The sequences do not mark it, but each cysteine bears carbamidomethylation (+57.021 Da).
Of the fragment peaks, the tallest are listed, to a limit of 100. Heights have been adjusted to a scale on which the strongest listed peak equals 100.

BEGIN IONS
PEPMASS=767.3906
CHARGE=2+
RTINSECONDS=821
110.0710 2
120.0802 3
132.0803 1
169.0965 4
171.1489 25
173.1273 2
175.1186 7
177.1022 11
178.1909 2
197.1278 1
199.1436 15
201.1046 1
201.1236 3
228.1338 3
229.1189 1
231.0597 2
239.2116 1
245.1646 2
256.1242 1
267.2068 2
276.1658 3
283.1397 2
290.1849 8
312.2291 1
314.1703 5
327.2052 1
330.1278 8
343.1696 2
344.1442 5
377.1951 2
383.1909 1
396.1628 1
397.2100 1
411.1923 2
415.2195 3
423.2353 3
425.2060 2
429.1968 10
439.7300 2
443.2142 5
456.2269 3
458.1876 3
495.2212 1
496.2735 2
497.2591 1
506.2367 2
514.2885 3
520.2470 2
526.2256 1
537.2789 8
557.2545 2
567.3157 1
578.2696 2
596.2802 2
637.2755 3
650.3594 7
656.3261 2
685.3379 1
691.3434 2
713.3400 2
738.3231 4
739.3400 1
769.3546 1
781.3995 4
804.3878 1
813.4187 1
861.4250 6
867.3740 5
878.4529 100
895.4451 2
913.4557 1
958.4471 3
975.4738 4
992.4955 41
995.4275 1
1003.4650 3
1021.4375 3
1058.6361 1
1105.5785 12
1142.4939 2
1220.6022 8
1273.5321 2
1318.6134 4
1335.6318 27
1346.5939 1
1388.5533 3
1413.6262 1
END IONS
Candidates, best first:
* VVDDLNPMLNFTR - 99%
PTMs: none | Calculated monoisotopic mass: 1532.7657 Da | Intensity explained: 74% | Bond coverage: 11 of 12 | Measured neutral mass: 1532.767 Da | Order not fixed by the main ion series: none
Assignments: 878.4529 is y7, 992.4955 is y8, 1335.6318 is y11, 171.1489 is a2, 199.1436 is b2, 1105.5785 is y9, 429.1968 is b4, 1220.6022 is y10, 537.2789 is y4, 330.1278 is VDD internal, 650.3594 is y5, 175.1186 is y1, 861.4250 is y7-NH3, 314.1703 is b3, 344.1442 is DDL internal, 443.2142 is VDDL internal, 975.4738 is y8-NH3, 781.3995 is y6, 1318.6134 is y11-NH3, 120.0802 is immonium F, 228.1338 is LN internal, 458.1876 is DDLN internal, 423.2353 is y3, 201.1236 is DL-CO internal, 276.1658 is y2, 456.2269 is LNPM internal, 439.7300 is y7(2+), 231.0597 is DD internal, 520.2470 is y4-NH3, 656.3261 is b6, 229.1189 is DL internal

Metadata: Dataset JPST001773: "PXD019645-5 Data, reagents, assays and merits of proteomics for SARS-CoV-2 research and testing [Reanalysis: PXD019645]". Proteolytic enzyme: trypsin. Mass spectrometer used: Orbitrap Fusion Lumos.